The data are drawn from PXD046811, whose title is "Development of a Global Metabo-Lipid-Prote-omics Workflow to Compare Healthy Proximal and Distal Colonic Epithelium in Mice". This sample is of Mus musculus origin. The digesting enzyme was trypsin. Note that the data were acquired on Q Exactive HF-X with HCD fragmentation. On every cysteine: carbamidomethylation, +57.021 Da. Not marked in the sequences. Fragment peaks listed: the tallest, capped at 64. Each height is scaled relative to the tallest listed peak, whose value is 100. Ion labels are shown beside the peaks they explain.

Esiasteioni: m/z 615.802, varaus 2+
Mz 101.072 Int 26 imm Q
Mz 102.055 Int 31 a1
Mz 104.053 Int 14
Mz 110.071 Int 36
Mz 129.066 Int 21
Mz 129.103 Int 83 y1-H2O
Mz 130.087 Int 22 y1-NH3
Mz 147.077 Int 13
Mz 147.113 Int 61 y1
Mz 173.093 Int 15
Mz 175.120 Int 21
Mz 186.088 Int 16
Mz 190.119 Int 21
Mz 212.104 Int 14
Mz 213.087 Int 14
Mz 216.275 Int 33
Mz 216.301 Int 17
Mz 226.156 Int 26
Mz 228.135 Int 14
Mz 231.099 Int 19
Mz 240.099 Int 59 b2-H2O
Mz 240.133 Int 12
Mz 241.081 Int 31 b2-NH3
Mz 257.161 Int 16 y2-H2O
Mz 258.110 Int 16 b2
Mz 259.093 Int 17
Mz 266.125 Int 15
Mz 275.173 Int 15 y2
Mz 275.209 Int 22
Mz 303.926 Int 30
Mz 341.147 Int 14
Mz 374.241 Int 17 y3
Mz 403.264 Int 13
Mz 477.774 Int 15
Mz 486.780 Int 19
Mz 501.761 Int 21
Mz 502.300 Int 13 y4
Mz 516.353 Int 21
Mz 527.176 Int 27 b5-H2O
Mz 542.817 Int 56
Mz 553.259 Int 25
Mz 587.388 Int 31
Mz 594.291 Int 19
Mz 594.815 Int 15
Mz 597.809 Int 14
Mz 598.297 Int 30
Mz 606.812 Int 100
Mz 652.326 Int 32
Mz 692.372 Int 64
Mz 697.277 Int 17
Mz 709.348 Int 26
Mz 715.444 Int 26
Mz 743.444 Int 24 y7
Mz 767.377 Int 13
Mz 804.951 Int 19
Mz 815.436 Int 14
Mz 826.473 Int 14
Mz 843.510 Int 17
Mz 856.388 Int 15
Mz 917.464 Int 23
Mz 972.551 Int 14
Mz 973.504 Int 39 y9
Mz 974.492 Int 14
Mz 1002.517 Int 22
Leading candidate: EQDDGALQVQK (high, 99%)
Formula: C50H83N15O21 | Backbone bonds with an ion: 6 of 10 | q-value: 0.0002 | Protein's organism: Mus musculus